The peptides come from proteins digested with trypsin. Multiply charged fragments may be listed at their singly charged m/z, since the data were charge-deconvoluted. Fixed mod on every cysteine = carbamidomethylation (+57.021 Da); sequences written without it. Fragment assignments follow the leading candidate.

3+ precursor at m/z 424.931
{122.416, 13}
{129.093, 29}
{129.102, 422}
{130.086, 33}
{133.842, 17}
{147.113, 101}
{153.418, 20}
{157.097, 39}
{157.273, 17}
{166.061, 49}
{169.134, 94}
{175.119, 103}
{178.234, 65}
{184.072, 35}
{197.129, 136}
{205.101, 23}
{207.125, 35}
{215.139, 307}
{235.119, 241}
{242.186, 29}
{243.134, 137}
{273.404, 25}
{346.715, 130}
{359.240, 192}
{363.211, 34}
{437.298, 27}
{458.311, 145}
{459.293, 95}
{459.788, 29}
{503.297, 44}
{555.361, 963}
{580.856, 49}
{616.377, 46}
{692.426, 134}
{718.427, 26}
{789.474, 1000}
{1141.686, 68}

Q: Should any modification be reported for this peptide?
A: Negative.

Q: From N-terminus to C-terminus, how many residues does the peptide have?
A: Number of residues: 11.

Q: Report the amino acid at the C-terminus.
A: R = arginine.

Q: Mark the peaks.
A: y1 175.12, y3 359.24, y4 458.31, y5 555.36, y6 692.43, y6^2 346.72, y7 789.47, y8^2 459.29, b2 243.13, b6 718.43, y10-H2O 1141.69, a2 215.14, internal-PV-CO 169.13, internal-PV 197.13, internal-PH-CO 207.13, internal-PH 235.12, internal-LK 242.19

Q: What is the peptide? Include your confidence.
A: LELKPHPVLAR
Confidence: 99%

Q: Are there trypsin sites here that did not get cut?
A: Count: 0.

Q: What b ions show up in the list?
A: b2 and b6.

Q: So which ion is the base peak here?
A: The ion observed at m/z 789.474 is y7. It represents the last 7 residues (PHPVLAR), charge 1+.

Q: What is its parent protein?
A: DNA-directed RNA polymerase (LOC118272178, A0A9R0DMC5, Spodoptera frugiperda), residues 798 to 808; it is shared, with other genes numbering 2.